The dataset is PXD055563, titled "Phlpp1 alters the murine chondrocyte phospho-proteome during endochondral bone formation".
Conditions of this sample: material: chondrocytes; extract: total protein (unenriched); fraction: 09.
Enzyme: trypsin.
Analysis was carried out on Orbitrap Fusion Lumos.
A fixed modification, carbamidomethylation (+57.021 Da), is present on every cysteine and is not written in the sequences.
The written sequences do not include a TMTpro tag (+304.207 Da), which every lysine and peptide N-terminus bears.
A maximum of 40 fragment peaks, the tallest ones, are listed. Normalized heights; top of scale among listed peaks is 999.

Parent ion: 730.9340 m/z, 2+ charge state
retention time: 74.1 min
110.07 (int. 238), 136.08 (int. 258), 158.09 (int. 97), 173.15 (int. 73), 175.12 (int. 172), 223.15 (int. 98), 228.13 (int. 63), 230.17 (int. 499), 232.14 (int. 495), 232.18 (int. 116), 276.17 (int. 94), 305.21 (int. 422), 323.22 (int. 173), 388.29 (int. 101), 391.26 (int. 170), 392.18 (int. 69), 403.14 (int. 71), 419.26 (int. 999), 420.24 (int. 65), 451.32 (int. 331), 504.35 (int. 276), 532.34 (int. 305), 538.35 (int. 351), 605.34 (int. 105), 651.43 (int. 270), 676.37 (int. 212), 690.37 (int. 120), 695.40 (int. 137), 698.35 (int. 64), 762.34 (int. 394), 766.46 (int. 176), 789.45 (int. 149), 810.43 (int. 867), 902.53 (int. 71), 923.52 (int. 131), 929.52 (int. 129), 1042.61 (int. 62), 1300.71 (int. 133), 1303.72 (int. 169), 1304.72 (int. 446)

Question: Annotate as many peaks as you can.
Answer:
- 419.26: b1
- 810.43: b4
- 305.21: whole tag
- 538.35: y2
- 451.32: y1
- 532.34: b2
- 504.35: a2
- 651.43: y3
- 136.08: immonium Y
- 766.46: y4
- 391.26: a1
- 695.40: b3
- 923.52: b5
- 929.52: y5
- 392.18: int IYD
- 1042.61: y6

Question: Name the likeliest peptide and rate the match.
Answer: NIYDISK
How sure: confident, 99%
Other contenders: nothing close

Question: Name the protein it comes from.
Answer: Metastasis-associated protein MTA1 (Mta1, Q8K4B0), residues 261 to 267.

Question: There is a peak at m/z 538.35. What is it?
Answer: m/z 538.35 is assigned as y2, that is, the last 2 residues (SK), charge 1+.

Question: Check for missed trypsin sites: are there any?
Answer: No, none.

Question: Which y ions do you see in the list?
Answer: y1, y2, y3, y4, y5 and y6.